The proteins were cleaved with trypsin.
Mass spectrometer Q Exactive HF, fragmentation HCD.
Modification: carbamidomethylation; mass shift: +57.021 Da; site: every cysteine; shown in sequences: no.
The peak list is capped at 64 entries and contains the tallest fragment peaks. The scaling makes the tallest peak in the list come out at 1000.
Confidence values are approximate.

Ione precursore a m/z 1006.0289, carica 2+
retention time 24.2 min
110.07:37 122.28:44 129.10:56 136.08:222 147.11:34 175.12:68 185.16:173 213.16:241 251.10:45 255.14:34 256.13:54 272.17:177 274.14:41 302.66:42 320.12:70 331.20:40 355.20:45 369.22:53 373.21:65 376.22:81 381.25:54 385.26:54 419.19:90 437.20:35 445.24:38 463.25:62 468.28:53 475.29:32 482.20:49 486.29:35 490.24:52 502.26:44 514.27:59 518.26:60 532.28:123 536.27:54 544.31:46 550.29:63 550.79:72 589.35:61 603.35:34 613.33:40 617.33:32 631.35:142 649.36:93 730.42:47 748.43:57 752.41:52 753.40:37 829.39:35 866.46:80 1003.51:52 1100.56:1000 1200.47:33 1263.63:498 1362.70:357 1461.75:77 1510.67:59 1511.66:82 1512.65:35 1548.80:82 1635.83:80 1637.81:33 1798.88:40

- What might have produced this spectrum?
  {"VLYSSVVYPHNYGFIPR": 0.99}

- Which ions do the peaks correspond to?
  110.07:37 [Imm-H] 122.28:44 [?] 129.10:56 [?] 136.08:222 [Imm-Y] 147.11:34 [?] 175.12:68 [y_1+] 185.16:173 [a_2+] 213.16:241 [b_2+] 251.10:45 [int(YS)] 255.14:34 [y_2-NH3+] 256.13:54 [int(SSV-H2O)] 272.17:177 [y_2+] 274.14:41 [int(SSV)] 302.66:42 [?] 320.12:70 [?] 331.20:40 [?] 355.20:45 [?] 369.22:53 [?] 373.21:65 [int(SSVV)] 376.22:81 [b_3+] 381.25:54 [?] 385.26:54 [y_3+] 419.19:90 [?] 437.20:35 [int(YSSV)] 445.24:38 [b_4-H2O+] 463.25:62 [b_4+] 468.28:53 [?] 475.29:32 [?] 482.20:49 [?] 486.29:35 [?] 490.24:52 [?] 502.26:44 [y_8++] 514.27:59 [?] 518.26:60 [?] 532.28:123 [b_5-H2O+] 536.27:54 [?] 544.31:46 [?] 550.29:63 [b_5+] 550.79:72 [y_9++] 589.35:61 [y_5+] 603.35:34 [?] 613.33:40 [?] 617.33:32 [?] 631.35:142 [b_6-H2O+] 649.36:93 [b_6+] 730.42:47 [b_7-H2O+] 748.43:57 [b_7+] 752.41:52 [y_6+] 753.40:37 [?] 829.39:35 [?] 866.46:80 [y_7+] 1003.51:52 [y_8+] 1100.56:1000 [y_9+] 1200.47:33 [?] 1263.63:498 [y_10+] 1362.70:357 [y_11+] 1461.75:77 [y_12+] 1510.67:59 [?] 1511.66:82 [?] 1512.65:35 [?] 1548.80:82 [y_13+] 1635.83:80 [y_14+] 1637.81:33 [?] 1798.88:40 [y_15+]

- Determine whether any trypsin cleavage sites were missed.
  Missed sites: 0.

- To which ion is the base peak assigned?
  Peak m/z 1100.56 -> y_9+: the last 9 residues (PHNYGFIPR), charge 1+.

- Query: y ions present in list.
  y1, y2, y3, y5, y6, y7, y8, y9, y10, y11, y12, y13, y14 and y15.